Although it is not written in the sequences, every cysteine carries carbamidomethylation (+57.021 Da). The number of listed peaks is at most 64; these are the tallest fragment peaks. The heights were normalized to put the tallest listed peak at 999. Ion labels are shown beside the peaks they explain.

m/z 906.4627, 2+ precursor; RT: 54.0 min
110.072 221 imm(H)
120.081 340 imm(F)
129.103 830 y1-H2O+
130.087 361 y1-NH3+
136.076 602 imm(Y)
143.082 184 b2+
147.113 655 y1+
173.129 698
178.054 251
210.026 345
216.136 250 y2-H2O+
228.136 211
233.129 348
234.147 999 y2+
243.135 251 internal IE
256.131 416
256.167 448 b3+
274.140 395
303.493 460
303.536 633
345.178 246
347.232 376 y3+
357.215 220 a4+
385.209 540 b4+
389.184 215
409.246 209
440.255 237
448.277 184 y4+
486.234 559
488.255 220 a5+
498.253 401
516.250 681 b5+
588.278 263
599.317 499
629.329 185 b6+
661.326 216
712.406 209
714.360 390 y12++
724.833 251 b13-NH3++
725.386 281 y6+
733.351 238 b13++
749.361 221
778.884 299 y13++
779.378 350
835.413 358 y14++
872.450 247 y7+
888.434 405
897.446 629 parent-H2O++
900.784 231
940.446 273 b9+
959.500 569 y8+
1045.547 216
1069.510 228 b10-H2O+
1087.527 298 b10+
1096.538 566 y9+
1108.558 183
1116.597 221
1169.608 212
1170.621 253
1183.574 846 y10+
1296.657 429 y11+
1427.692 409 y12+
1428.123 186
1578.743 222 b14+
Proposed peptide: AAIEMLSHSFYNTLSK - 90%
Modified residues: none
Calculated monoisotopic mass: 1810.8924 Da
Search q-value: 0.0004
Protein match: Glucose-6-phosphate isomerase (pgi, A0ABT6TK46)
Position in protein: 91-106
Measured neutral mass: 1810.911 Da
Residues whose order the peaks leave open: Y11-N12

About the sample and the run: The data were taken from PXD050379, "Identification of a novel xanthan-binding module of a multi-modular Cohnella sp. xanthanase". This one is from Cohnella sp. Conditions of this sample: strain: 56 VKM B-36720; genome: JAZDQE000000000; material: culture supernatant (secretome); extract: in-gel tryptic digest. Digestion of the proteins employed trypsin. Fragmentation: HCD; instrument: Q Exactive HF.